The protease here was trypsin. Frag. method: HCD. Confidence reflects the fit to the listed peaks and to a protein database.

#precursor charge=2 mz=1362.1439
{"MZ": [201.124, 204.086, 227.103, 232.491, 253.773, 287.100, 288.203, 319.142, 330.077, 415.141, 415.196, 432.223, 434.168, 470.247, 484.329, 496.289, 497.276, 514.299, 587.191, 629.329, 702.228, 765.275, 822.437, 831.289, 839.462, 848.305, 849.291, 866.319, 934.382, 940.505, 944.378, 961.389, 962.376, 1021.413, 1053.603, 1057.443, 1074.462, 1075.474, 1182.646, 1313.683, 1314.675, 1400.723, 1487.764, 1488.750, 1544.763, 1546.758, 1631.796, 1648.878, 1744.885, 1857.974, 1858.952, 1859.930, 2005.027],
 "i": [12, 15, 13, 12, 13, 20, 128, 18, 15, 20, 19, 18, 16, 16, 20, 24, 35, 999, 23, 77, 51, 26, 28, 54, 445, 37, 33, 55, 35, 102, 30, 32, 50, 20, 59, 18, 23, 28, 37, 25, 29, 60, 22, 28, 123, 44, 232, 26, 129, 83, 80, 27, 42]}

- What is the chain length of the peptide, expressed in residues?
  25 amino acid residues.

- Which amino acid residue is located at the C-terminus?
  R (arginine).

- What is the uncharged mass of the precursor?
  2722.273 Da, the result of (m/z minus 1.00728) times 2.

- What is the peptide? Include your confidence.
  TTDDDGNFLLSGSSMELTPIDPELR
Assignment confidence: 99%

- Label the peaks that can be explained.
  514.299: y4
839.462: y7
1631.796: y15
1744.885: y16
288.203: y2
1544.763: y14
940.505: y8
1857.974: y17
629.329: y5
1400.723: y12
1053.603: y9
866.319: b8
702.228: b7-NH3
962.376: b9-NH3
2005.027: y18
848.305: b8-H2O
1182.646: y10
497.276: y4-NH3
849.291: b8-NH3
961.389: b9-H2O
1314.675: y11 iso1
1075.474: b10-NH3
822.437: y7-NH3
1313.683: y11
496.289: y4-H2O
1074.462: b10-H2O
587.191: b6-H2O
1487.764: y13
287.100: internal DGN
415.141: b4-H2O
319.142: internal GNF
432.223: internal GNFL
434.168: internal DGNF
227.103: internal PE
201.124: internal LS

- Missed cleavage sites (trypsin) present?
  There are none.

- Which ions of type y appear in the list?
  y2, y4, y5, y7, y8, y9, y10, y11, y12, y13, y14, y15, y16, y17 and y18.

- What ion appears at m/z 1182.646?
  That peak, m/z 1182.646, is y10: the last 10 residues (ELTPIDPELR), charge 1+.